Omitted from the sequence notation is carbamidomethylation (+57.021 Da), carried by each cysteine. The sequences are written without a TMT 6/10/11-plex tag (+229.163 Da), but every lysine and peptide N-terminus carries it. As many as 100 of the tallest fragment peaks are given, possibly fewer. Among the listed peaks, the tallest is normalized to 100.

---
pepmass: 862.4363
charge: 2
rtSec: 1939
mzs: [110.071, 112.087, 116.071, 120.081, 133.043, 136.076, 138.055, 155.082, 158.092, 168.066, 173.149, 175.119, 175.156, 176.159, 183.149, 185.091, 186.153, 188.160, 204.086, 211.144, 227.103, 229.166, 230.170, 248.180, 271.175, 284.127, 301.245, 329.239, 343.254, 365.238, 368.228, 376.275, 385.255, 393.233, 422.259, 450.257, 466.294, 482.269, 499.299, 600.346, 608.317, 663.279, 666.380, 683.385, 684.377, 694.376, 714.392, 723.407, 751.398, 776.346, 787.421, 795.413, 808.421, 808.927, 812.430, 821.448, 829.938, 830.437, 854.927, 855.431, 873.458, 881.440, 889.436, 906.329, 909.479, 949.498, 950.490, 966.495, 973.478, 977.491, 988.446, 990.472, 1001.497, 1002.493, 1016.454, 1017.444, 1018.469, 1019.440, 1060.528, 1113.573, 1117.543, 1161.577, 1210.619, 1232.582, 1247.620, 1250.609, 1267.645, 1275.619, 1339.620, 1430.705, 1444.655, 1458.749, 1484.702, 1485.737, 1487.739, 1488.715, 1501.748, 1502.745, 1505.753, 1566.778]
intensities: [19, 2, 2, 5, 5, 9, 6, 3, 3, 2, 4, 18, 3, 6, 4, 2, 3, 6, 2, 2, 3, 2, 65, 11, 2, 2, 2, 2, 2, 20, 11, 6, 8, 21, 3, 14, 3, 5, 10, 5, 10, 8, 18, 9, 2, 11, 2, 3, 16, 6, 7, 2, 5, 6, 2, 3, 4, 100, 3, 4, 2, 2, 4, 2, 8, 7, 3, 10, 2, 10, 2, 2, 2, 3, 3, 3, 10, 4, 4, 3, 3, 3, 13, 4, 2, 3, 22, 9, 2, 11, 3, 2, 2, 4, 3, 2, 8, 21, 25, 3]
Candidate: YGPFGPEM(ox)TNPLR
Confidence: almost certain, 99%
Competing matches: none in contention
Theoretical neutral mass: 1722.8602 Da | Share of listed intensity explained: 60% | Bonds covered: 9 of 12 | Protein: Autotaxin (ENPP2, Q13822) | Residues: 318-330 | Taxon: Homo sapiens | Residues whose order the peaks leave open: P3-F4, P6-E7, P11-L12
Ion assignments: y1 +R 175.119; y3 +PL 385.255; y4 +N 499.299; y5 +T 600.346; y8 +PEM(ox) 973.478; b1 +Y 393.233; b2 +G 450.257; b4 +PF 694.376; b5 +G 751.398; b7 +PE 977.491; b10 +M(ox)TN 1339.620; y1-NH3 158.092; y2-NH3 271.175; y3-NH3 368.228; y4-NH3 482.269; y6-CH4SO 683.385; y7-CH4SO 812.430; y8-CH4SO 909.479; y9-CH4SO 966.495; y10-CH4SO 1113.573; y11-CH4SO 1210.619; y12-CH4SO 1267.645; b6-H2O 830.437; b8-CH4SO 1060.528; b9-CH4SO 1161.577; b10-CH4SO 1275.619; a1 365.238; a2 422.259; a4 666.380; a5 723.407; a7 949.498; immonium R-NH3 112.087; immonium F 120.081; immonium Y 136.076; cleaved tag 230.170

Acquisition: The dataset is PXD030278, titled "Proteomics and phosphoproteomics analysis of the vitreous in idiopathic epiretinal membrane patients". The sample comes from Homo sapiens. Enzyme used for proteolysis: trypsin. Spectra were recorded on Orbitrap Exploris 480 using HCD fragmentation.